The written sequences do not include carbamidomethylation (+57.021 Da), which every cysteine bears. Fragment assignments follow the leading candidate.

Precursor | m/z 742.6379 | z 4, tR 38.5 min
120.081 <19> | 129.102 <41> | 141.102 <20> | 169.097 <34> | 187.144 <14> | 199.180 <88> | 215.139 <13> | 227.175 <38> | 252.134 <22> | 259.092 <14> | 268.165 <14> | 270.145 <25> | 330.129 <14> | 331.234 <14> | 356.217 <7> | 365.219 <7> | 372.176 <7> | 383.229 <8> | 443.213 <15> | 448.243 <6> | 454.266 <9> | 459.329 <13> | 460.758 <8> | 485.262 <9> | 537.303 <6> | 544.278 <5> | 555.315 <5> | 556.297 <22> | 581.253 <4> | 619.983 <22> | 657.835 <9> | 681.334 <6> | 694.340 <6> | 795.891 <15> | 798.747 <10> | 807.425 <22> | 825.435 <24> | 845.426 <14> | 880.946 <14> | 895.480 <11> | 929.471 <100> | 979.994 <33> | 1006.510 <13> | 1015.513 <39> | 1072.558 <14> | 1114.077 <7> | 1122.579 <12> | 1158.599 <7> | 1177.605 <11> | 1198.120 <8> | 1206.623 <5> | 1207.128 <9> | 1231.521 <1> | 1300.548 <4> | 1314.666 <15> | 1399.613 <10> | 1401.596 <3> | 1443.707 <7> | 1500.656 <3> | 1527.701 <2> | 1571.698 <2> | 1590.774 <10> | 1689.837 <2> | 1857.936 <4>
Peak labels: 120.081 -> Imm-F | 129.102 -> y1-H2O | 141.102 -> internal AP-CO | 169.097 -> internal AP | 187.144 -> internal TI-CO | 199.180 -> a2 | 215.139 -> internal TI | 227.175 -> b2 | 252.134 -> internal PAT-H2O | 259.092 -> internal EE | 268.165 -> internal PAV | 270.145 -> internal PAT | 330.129 -> internal EEA | 331.234 -> y3 | 356.217 -> b3 | 372.176 -> internal IEE | 383.229 -> internal PATI | 443.213 -> internal IEEA | 454.266 -> internal PATIA | 459.329 -> y4 | 485.262 -> b4 | 544.278 -> internal PAVFE | 555.315 -> internal PATIAT | 556.297 -> b5 | 619.983 -> y16³⁺ | 657.835 -> y11²⁺ | 681.334 -> internal PAVFEH | 795.891 -> y13²⁺ | 807.425 -> b8-H2O | 825.435 -> b8 | 845.426 -> y14²⁺ | 880.946 -> y15²⁺ | 929.471 -> y16²⁺ | 979.994 -> y17²⁺ | 1006.510 -> y18-H2O²⁺ | 1015.513 -> y18²⁺ | 1122.579 -> y20²⁺ | 1177.605 -> y10 | 1198.120 -> y22-NH3²⁺ | 1206.623 -> y22²⁺ | 1207.128 -> y22²⁺ iso1 | 1314.666 -> y11 | 1443.707 -> y12 | 1590.774 -> y13 | 1689.837 -> y14 | 1857.936 -> y16
Proposed peptides:
#1 IIEEAPATIATPAVFEHMEQCAVKLAK - near certain
Mods: only the fixed ones
Molecular formula: C132H215N33O40S2
Mass error: -0.7 ppm
Intensity explained: 89%
Cleavages seen: 17 of 26
Residues the ladder does not order: P6-A7, M18-V23, L25-K27

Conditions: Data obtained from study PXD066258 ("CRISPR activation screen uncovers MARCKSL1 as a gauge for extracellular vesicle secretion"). Organism(s): Homo sapiens. The sample was digested using trypsin. Fragmentation was done with HCD.